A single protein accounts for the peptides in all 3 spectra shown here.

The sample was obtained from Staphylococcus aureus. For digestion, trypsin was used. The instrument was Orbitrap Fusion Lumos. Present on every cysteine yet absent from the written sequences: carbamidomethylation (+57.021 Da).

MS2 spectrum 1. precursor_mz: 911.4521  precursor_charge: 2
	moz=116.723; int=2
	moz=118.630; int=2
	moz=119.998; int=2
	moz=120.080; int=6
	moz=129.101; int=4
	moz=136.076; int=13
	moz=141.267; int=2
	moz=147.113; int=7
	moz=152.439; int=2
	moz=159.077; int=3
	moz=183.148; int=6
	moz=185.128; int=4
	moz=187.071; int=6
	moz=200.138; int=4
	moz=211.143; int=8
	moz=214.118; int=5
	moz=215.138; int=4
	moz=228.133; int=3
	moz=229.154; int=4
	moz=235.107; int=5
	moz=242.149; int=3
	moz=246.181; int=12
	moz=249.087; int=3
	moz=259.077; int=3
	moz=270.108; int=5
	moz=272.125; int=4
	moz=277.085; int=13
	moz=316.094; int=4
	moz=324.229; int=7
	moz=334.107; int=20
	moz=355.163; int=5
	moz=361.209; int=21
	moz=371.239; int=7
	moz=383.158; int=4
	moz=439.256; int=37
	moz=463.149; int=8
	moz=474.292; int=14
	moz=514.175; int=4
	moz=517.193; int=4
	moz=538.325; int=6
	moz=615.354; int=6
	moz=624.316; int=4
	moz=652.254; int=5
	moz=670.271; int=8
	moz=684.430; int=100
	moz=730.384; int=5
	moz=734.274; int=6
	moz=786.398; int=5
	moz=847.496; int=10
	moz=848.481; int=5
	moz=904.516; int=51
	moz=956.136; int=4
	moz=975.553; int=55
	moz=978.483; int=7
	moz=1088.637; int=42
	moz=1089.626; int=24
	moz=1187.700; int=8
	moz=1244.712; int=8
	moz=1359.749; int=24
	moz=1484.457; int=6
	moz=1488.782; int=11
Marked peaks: 147.113 y1 +K | 246.181 y2 +V | 361.209 y3 +D | 474.292 y4 +I | 684.430 y6 +PL | 847.496 y7 +Y | 904.516 y8 +G | 975.553 y9 +A | 1088.637 y10 +L | 1187.700 y11 +V | 1244.712 y12 +G | 1359.749 y13 +N(deam) | 1488.782 y14 +E | 187.071 b2 +DA | 334.107 b3 +M(ox) | 463.149 b4 +E | 734.274 b7 +N(deam)GV | 129.101 y1-H2O | 229.154 y2-NH3 | 270.108 b3-CH4SO | 316.094 b3-H2O | 514.175 b5-CH4SO | 670.271 b7-CH4SO | 159.077 a2 | 183.148 int. PL-CO | 185.128 int. LA | 211.143 int. PL | 242.149 int. LAG | 272.125 int. N(deam)GV | 277.085 int. M(ox)E | 324.229 int. PLI | 439.256 int. PLID | 538.325 int. PLIDV | 136.076 Y immonium
Proposed peptide: DAM(ox)EN(deam)GVLAGYPLIDVK
How sure: very strong, 99%

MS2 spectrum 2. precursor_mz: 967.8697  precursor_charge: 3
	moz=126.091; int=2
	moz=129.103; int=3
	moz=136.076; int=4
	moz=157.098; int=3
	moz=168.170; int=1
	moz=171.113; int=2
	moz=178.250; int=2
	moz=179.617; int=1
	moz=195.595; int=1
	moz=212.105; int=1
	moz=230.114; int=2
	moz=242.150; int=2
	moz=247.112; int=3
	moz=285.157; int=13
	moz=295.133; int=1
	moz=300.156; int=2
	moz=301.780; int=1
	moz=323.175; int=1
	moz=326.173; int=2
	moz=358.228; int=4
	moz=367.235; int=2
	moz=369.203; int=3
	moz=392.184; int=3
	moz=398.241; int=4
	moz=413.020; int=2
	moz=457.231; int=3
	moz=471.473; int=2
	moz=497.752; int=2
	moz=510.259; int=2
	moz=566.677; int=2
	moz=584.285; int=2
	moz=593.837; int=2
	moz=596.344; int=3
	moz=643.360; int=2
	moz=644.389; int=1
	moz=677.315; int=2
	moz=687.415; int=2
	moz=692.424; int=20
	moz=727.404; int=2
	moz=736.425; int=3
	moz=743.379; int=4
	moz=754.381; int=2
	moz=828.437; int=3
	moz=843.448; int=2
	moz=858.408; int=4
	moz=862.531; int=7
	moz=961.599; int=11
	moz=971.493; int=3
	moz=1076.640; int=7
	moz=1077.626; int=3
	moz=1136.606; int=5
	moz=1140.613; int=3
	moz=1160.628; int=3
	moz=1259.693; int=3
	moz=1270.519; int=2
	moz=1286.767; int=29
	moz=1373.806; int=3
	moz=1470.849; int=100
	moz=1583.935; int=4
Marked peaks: 369.203 y3 +GHR | 692.424 y6 +PII | 862.531 y7 +K(ac) | 961.599 y8 +V | 1286.767 y11 +PLD | 1373.806 y12 +S | 1470.849 y13 +P | 1583.935 y14 +L | 157.098 b2 +GV | 285.157 b3 +Q | 398.241 b4 +L | 828.437 b8 | 129.103 a2 | 171.113 int. AV | 242.150 int. QL | 300.156 int. LDA | 326.173 int. PLD | 367.235 int. VK(ac)P | 392.184 int. IDY | 510.259 int. PSPLD | 126.091 K(ac)-NH3 immonium | 136.076 Y immonium
Proposed peptide: GVQLMLDAVIDYLPSPLDVK(ac)PIIGHR
How sure: strong, 90%

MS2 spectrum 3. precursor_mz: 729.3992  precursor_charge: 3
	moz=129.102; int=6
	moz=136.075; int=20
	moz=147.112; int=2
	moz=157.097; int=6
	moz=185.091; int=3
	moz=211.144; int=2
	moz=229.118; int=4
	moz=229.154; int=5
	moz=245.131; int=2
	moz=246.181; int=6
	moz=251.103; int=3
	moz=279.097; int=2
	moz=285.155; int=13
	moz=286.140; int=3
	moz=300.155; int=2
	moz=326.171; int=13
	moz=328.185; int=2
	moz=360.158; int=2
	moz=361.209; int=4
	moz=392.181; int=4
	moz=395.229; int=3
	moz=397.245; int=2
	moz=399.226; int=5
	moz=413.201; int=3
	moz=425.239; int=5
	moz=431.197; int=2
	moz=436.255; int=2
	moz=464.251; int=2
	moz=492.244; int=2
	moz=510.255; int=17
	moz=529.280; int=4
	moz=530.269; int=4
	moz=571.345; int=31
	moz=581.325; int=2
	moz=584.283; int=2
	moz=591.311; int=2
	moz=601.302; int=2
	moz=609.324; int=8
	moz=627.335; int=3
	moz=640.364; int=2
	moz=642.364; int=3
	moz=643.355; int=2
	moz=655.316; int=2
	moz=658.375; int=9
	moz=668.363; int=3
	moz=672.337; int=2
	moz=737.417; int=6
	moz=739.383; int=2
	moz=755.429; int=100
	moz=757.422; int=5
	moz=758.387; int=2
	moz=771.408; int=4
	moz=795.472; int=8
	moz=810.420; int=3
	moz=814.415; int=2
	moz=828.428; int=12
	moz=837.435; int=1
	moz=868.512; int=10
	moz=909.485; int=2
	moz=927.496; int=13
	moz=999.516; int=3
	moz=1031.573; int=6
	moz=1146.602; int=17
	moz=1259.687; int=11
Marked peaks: 147.112 y1 +K | 246.181 y2 +V | 361.209 y3 +D | 571.345 y5 +PL | 658.375 y6 +S | 755.429 y7 +P | 868.512 y8 +L | 1031.573 y9 +Y | 1146.602 y10 +D | 1259.687 y11 +I | 157.097 b2 +GV | 285.155 b3 +Q | 529.280 b5 +LM | 642.364 b6 +L | 828.428 b8 +DA | 927.496 b9 +V | 229.154 y2-NH3 | 640.364 y6-H2O | 737.417 y7-H2O | 739.383 b7-H2O | 810.420 b8-H2O | 909.485 b9-H2O | 129.102 a2 | 185.091 int. PS | 211.144 int. LP | 229.118 int. LD | 245.131 int. LM | 251.103 int. DY-CO | 279.097 int. DY | 286.140 int. DAV | 300.155 int. LDA | 326.171 int. PLD | 328.185 int. VID | 360.158 int. MLD | 392.181 int. IDY | 395.229 int. LPSP | 399.226 int. LDAV | 413.201 int. SPLD | 425.239 int. PLDV | 431.197 int. MLDA | 510.255 int. PSPLD | 609.324 int. PSPLDV | 136.075 Y immonium
Proposed peptide: GVQLMLDAVIDYLPSPLDVK
How sure: very strong, 99%

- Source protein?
  Elongation factor G (fusA, P68790).

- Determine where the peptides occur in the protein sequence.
  GVQLMLDAVIDYLPSPLDVK (266-285), GVQLMLDAVIDYLPSPLDVKPIIGHR (266-291), DAMENGVLAGYPLIDVK (547-563).

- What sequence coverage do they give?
  In residues: 43 of 693, or 6%.